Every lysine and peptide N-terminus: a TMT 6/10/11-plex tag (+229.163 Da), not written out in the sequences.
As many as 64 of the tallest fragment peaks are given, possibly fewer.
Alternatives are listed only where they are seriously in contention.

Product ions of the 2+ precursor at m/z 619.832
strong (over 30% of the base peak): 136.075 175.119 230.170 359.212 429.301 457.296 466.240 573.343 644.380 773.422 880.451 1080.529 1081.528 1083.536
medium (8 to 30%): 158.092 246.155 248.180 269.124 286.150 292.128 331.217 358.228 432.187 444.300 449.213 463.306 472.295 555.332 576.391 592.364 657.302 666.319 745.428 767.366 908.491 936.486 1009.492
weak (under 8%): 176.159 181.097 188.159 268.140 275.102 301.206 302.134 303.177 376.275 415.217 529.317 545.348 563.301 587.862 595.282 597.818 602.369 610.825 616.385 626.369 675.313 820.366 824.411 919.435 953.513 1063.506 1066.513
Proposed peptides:
1) ELTAEYQR	0.99
Monoisotopic mass: 1237.6506 Da | Matched intensity: 59% | Order not shown by the fragments: none
What each peak is:
* 773.42 = b5
* 175.12 = y1
* 230.17 = tag ion
* 644.38 = b4
* 136.08 = imm Y
* 359.21 = b1
* 880.45 = y7
* 466.24 = y3
* 573.34 = b3
* 331.22 = a1
* 472.30 = b2
* 745.43 = a5
* 936.49 = b6
* 767.37 = y6
* 286.15 = y2-NH3
* 292.13 = internal YQ
* 449.21 = y3-NH3
* 666.32 = y5
* 555.33 = b3-H2O
* 158.09 = y1-NH3
* 908.49 = a6
* 444.30 = a2
* 626.37 = b4-H2O
* 616.39 = a4
* 303.18 = y2
* 610.83 = precursor-H2O 2+
* 595.28 = y4
* 302.13 = internal TAE
* 415.22 = internal LTAE
* 545.35 = a3

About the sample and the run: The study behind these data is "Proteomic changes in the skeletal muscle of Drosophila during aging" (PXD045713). The biological material was derived from Drosophila melanogaster. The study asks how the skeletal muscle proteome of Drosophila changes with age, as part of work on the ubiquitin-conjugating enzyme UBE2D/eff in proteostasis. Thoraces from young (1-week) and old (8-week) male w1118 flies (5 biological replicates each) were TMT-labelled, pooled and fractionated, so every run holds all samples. Sample conditions: run type: fraction series; strain: w1118; material: thorax (skeletal muscle), male; mixed conditions: age 1 week and 8 weeks; fraction: 3. The digesting enzyme was trypsin. The spectra come from Orbitrap Fusion, and fragmentation was by HCD.